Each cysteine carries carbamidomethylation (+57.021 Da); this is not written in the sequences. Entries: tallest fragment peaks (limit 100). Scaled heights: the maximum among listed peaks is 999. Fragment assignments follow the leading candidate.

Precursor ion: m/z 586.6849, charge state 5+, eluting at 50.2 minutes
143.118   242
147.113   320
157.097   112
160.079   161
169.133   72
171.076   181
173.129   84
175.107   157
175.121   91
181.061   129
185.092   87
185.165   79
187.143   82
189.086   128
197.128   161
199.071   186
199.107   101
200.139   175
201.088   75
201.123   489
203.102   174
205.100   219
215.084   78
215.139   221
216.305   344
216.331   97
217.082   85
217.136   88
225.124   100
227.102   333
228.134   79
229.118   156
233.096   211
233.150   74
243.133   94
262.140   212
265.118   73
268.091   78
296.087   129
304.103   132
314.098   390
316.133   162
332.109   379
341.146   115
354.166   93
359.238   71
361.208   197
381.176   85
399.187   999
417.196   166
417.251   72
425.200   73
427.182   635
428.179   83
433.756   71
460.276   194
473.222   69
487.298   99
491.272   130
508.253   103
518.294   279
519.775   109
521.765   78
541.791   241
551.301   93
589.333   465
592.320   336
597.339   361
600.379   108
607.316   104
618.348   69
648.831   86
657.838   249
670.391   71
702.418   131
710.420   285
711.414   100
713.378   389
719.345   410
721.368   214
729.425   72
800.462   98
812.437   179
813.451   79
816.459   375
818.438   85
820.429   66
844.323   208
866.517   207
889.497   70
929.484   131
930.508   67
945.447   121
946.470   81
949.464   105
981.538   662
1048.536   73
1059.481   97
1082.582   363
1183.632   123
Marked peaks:
m/z 147.113: y1+ +K
m/z 713.378: y7+
m/z 812.437: y8+ +V
m/z 519.775: y10++ +PE
m/z 508.253: b5+
m/z 607.316: b6+ +V
m/z 721.368: b7+ +N
m/z 820.429: b8+ +V
m/z 949.464: b9+ +E
m/z 1048.536: b10+ +V
m/z 1059.481: b20++
Top hit: AADHLVNVEVPKADSDDDPEVGAGLHMK
Conf.: very likely
Mods: none; Formula: C124H197N35O45S; Monoisotopic mass: 2928.3924 Da; Matched intensity: 10%; Source protein: Transport and Golgi organization protein 1 homolog (MIA3, Q0VC16); Residues: 434-461; Species: Bos taurus; Precursor neutral mass: 2928.388 Da; Order taken from the database: A1-L5, P11-D18, P19-E20, G22-M27

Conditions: The sample was taken from Bos taurus. The study asks how an enhanced plane of nutrition in early life affects the anterior pituitary proteome of heifer calves. Calves were fed a high or moderate plane of nutrition from 3 to 21 weeks of age. Anterior pituitary tissue was then harvested for label-free proteomics. Sample conditions: material: anterior pituitary; time: 21 weeks of age. The digesting enzyme was trypsin. The mass spectrometer used was Q Exactive HF, with HCD as the fragmentation method.